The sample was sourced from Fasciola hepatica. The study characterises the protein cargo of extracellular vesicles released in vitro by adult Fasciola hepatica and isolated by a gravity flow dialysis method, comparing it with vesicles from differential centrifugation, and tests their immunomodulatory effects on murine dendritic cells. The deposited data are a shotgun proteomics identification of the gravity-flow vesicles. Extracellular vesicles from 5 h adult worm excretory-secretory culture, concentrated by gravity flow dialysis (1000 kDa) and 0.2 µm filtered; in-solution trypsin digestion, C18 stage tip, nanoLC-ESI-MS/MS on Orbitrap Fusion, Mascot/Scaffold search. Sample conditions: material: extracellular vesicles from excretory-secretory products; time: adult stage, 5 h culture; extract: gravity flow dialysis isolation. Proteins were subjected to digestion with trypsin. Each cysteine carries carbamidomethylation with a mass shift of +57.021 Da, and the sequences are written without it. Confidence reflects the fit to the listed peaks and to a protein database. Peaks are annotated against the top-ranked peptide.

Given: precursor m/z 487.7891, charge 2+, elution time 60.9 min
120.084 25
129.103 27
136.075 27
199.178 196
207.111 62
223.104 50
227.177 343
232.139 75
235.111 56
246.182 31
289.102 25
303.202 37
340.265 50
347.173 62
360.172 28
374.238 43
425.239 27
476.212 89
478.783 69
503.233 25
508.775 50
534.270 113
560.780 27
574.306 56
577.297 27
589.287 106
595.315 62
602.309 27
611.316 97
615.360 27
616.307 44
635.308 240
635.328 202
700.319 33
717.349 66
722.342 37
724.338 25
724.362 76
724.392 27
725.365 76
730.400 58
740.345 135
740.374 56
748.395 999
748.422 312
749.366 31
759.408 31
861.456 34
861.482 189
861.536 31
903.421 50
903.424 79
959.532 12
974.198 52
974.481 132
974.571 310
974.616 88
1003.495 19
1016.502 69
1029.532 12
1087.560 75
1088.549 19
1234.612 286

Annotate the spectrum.
129.103 (y1-H2O), 199.178 (a2), 227.177 (b2), 246.182 (y2), 303.202 (y3), 340.265 (b3), 374.238 (y4), 478.783 (p-H2O 2+), 534.270 (y5), 635.328 (y6), 730.400 (y7-H2O), 748.395 (y7), 861.482 (y8), 974.571 (p)

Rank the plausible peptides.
{"LLLTCAGVK": "99%"}

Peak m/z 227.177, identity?
The ion at m/z 227.177 is b2, corresponding to the first 2 residues (LL), charge 1+.

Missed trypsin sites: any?
None were missed.

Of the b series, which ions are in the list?
b2 and b3.

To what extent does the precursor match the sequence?
Using the theoretical m/z of 487.7888, one obtains an error of +0.6 ppm.